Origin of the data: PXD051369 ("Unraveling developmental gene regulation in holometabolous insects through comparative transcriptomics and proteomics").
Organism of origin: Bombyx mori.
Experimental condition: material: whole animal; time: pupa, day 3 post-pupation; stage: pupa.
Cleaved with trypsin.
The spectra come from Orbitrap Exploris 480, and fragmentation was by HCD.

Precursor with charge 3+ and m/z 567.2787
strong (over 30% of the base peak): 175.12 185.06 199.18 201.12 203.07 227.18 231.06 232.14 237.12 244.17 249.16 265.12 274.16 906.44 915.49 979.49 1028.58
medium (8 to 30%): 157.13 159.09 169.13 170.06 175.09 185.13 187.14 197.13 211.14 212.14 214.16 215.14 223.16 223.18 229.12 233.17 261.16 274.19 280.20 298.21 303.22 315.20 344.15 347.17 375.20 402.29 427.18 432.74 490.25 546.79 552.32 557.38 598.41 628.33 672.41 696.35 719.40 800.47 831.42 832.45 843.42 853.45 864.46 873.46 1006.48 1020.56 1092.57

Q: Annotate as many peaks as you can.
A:
| m/z | ion |
|---|---|
| 175.12 | y(1) +R |
| 303.22 | y(2) +K |
| 402.29 | y(3) +V |
| 864.46 | y(7) |
| 432.74 | y(7)++ |
| 979.49 | y(8) +D |
| 490.25 | y(8)++ |
| 1092.57 | y(9) +L |
| 546.79 | y(9)++ |
| 628.33 | y(10)++ +Y |
| 231.06 | b(2) +DD |
| 344.15 | b(3) +L |
| 598.41 | y(5)-CH4SO |
| 800.47 | y(7)-CH4SO |
| 915.49 | y(8)-CH4SO |
| 1028.58 | y(9)-CH4SO |
| 427.18 | b(4)-H2O |
| 203.07 | a(2) |

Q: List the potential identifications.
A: DDLTYLDSDM[Oxidation]LVKR - 99%